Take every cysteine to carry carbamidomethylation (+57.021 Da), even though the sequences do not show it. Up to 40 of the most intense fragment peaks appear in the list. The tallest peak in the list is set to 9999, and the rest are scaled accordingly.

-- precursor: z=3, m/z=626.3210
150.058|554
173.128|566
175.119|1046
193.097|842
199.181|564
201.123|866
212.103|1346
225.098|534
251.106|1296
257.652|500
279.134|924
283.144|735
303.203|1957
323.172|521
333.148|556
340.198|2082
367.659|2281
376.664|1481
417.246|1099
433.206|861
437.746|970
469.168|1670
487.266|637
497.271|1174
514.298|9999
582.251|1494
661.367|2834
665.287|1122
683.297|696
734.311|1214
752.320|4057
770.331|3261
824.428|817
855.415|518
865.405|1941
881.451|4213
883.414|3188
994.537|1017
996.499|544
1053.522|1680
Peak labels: int. SL-CO at 173.13 | int. SL at 201.12 | int. PN at 212.10 | b2+ at 225.10 | y4++ at 257.65 | y2+ at 303.20 | b6-H2O++ at 333.15 | b7-H2O++ at 376.66 | y3+ at 417.25 | b8-H2O++ at 433.21 | b4+ at 469.17 | y4-NH3+ at 497.27 | y4+ at 514.30 | b5+ at 582.25 | y5+ at 661.37 | b6-H2O+ at 665.29 | b6+ at 683.30 | b7-H2O+ at 752.32 | b7+ at 770.33 | y6+ at 824.43 | a8+ at 855.42 | b8-H2O+ at 865.41 | y7+ at 881.45 | b8+ at 883.41 | y8+ at 994.54 | b9+ at 996.50 | b10+ at 1053.52
Top hit: HSDELTSLLGYFPNK[Formyl]K
ID confidence: 0.90
Modified residues: formylation on K15
Formula: C85H129N21O27
Calculated monoisotopic mass: 1875.9367 Da
Bond coverage: 12 of 15
Protein match: DNA repair protein RAD50 (RAD50, Q92878)
Residues: 559-574
Residues the ladder does not order: H1-S2, D3-E4, K15-K16

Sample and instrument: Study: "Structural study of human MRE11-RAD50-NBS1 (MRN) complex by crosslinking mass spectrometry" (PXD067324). Sample organism: Homo sapiens. Crosslinking mass spectrometry of purified recombinant human MRE11-RAD50-NBS1 (MRN) complex bound to DNA in the presence of ATM, to support cryo-EM structural models of DNA end sensing. One crosslinked gel sample was injected twice with two stepped collision energy settings. Sample conditions: material: purified recombinant MRN complex with ATM and DNA; strain: Expi293F (expression host); treatment: BS3 crosslinking with 80 bp dsDNA, ATP and ATM; extract: in-gel trypsin digest. Proteolytic enzyme: trypsin. Which instrument? Orbitrap Exploris 480. Multiply charged fragments may be listed at their singly charged m/z, since the data were charge-deconvoluted.